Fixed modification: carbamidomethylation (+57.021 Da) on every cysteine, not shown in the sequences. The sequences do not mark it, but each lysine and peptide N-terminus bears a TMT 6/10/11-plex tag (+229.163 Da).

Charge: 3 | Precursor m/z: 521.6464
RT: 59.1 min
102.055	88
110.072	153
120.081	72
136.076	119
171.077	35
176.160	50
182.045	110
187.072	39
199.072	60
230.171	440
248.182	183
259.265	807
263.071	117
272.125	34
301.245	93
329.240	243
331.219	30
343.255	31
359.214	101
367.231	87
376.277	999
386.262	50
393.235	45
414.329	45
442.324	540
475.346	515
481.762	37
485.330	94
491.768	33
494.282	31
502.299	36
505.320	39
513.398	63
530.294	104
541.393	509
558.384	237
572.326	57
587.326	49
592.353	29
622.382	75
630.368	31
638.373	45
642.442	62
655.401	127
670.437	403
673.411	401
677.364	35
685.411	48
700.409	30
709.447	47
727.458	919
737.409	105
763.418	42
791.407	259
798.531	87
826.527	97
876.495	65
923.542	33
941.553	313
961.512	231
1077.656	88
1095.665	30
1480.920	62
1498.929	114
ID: VLVEGVN(+0.98)M(+15.99)VK [99%]
Modified residues: deamidation on N7 and oxidation on M8
Theoretical neutral mass: 1561.9155 Da
Mass error: +1.2 ppm
Intensity explained: 64%
Backbone bonds with an ion: 9 of 9
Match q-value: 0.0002
Precursor neutral mass: 1561.917 Da
Residues whose order the peaks leave open: none
Matched peaks:
102.055	immonium E
187.072	internal EG
230.171	whole tag
263.071	internal N(+0.98)M(+15.99)
272.125	internal GVN(+0.98)
301.245	a(1)
329.240	b(1)
376.277	y(1)
414.329	a(2)
442.324	b(2)
475.346	y(2)
513.398	a(3)
541.393	b(3)
558.384	y(3)-64
622.382	y(3)
642.442	a(4)
670.437	b(4)
673.411	y(4)-64
709.447	b(5)-18
727.458	b(5)
737.409	y(4)
798.531	a(6)
826.527	b(6)
923.542	b(7)-18
941.553	b(7)

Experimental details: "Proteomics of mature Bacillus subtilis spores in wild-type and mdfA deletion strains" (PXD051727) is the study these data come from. Origin (species): Bacillus subtilis PY79. The sample: strain: PY79; material: mature spores; extract: high pH reversed-phase peptide fraction; fraction: 4. The proteins were cleaved with trypsin. Mass spectrometer: Orbitrap Fusion.